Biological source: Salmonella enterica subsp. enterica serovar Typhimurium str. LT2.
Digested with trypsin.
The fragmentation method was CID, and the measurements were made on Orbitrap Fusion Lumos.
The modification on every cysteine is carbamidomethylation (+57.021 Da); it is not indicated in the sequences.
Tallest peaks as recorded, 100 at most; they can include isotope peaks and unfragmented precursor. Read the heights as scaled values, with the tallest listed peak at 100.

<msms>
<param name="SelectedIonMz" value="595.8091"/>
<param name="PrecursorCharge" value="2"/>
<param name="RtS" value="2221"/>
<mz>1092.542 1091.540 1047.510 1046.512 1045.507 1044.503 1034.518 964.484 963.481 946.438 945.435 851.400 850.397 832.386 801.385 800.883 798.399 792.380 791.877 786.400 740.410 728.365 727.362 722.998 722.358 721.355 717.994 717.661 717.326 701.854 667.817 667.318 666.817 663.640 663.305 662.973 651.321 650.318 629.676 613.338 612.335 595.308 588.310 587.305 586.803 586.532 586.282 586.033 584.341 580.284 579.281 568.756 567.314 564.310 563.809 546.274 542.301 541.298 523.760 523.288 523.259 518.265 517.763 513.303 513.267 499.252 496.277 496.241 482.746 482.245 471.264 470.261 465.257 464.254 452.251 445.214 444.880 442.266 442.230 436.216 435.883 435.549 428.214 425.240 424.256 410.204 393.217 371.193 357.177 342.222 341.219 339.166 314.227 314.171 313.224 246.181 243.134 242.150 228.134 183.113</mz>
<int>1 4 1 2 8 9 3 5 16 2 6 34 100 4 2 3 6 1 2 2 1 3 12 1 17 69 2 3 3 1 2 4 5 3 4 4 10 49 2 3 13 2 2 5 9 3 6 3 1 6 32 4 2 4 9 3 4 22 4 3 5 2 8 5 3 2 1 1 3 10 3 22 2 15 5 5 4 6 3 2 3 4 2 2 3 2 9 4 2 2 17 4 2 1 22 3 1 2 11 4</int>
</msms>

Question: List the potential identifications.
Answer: VGAIEAADAM[+15.9949]VK, probability 0.99

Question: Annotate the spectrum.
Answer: b(3) 228.134 | int GAI 242.150 | int IE 243.134 | y(2) 246.181 | a(4) 313.224 | int AIE 314.171 | a(4) 13C 314.227 | b(4) 341.219 | b(4) 13C 342.222 | int GAIE 371.193 | y(3) 393.217 | a(5) 442.266 | b(5)-H2O 452.251 | y(4) 464.254 | y(4) 13C 465.257 | b(5) 470.261 | b(5) 13C 471.264 | y(9)++ 482.245 | y(9)++ 13C 482.746 | a(6) 513.303 | y(10)++ 517.763 | y(10)++ 13C 518.265 | b(6)-H2O 523.288 | b(6) 541.298 | b(6) 13C 542.301 | y(11)++ 546.274 | precursor-CH4SO++ 563.809 | precursor-CH4SO++ 13C 564.310 | y(5) 579.281 | y(5) 13C 580.284 | a(7) 584.341 | precursor-H2O++ 586.803 | precursor-H2O++ 13C 587.305 | b(7) 612.335 | b(7) 13C 613.338 | y(6) 650.318 | y(6) 13C 651.321 | y(7) 721.355 | y(7) 13C 722.358 | b(8) 727.362 | b(8) 13C 728.365 | y(8)-CH4SO 786.400 | b(9) 798.399 | y(8)-H2O 832.386 | y(8) 850.397 | y(8) 13C 851.400 | b(10) 945.435 | b(10) 13C 946.438 | y(9) 963.481 | y(9) 13C 964.484 | y(10) 1034.518 | b(11) 1044.503 | b(11) 13C 1045.507 | b(11) 13C2 1046.512 | b(11) 13C3 1047.510 | y(11) 1091.540 | y(11) 13C 1092.542

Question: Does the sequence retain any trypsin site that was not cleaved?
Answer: Zero.

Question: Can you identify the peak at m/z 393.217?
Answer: m/z 393.217 = y(3); the last 3 residues (MVK), charge 1+.

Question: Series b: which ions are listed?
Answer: b3, b4, b5, b6, b7, b8, b9, b10 and b11.